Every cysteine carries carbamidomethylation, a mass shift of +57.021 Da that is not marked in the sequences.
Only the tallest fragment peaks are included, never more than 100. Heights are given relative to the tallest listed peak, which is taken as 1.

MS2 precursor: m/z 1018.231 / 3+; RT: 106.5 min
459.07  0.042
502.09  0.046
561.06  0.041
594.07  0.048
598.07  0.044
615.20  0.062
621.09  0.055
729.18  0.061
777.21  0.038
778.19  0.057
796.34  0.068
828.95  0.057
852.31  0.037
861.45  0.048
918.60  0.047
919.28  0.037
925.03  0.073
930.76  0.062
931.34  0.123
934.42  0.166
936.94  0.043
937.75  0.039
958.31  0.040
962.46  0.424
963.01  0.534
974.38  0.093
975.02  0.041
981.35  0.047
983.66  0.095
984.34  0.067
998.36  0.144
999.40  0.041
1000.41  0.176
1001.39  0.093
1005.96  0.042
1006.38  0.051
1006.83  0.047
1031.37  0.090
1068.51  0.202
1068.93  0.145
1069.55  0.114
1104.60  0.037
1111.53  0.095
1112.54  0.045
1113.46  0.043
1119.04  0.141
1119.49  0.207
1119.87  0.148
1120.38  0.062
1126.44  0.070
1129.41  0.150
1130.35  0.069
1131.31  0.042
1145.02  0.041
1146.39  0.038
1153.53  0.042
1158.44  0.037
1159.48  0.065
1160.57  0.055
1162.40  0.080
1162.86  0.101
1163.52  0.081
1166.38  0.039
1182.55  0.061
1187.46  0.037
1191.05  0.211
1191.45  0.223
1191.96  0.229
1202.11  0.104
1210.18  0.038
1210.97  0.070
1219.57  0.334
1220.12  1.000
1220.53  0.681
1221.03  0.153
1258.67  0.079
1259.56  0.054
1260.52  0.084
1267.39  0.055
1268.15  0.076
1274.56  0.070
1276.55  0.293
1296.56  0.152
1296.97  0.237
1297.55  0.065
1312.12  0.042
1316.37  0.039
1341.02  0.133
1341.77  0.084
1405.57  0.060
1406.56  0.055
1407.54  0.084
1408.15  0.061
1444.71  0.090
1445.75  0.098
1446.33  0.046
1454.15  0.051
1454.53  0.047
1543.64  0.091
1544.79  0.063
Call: MLQELGGSTVIGPILVGLDKPVQITSMGAK
Probability correct: 0.99
Modifications: none | Calculated monoisotopic mass: 3051.6712 Da | Bonds covered: 14 of 29 | Observed mass: 3051.671 Da
Annotated peaks: b4 502.09, b5 615.20, y16(2+) 828.95, y9 934.42, y19(2+) 963.01, b10-18 998.36, y10 1031.37, y21(2+) 1068.51, b11-18 1111.53, y22(2+) 1119.49, b11 1129.41, b11+i 1130.35, y23(2+) 1162.86, y24(2+) 1191.45, y25(2+) 1220.12, y12 1274.56, y26(2+) 1276.55, y27(2+) 1341.02, y14 1444.71, y15 1543.64, y15+i 1544.79

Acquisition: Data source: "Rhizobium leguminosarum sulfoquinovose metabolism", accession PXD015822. The biological source of the sample is Rhizobium cf. leguminosarum. Sample details: material: whole cell lysate; treatment: sulfoquinovose. Enzyme: trypsin. Fragmentation was carried out by CID, with LTQ Orbitrap Elite as the instrument. Fragment tolerance: 0.5 m/z.